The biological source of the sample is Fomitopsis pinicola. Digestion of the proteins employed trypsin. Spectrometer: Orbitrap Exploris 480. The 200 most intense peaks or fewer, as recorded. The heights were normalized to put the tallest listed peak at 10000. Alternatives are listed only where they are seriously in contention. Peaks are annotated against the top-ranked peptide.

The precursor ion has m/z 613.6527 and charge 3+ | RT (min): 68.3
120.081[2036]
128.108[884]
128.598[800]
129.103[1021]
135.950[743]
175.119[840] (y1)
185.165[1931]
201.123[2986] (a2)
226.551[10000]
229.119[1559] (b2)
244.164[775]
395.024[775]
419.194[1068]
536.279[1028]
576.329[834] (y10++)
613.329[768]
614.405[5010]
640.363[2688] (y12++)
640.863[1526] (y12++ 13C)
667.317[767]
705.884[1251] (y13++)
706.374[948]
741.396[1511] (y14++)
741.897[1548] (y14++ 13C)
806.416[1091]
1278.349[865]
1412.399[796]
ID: DLEAMGAADLVEPVRPR
Match confidence: probable, 90%
PTMs: none; Error: +0.3 ppm; Explained intensity: 32%; Neutral mass: 1837.936 Da; Order not fixed by the main ion series: D1-L2, G6-A7, A8-P16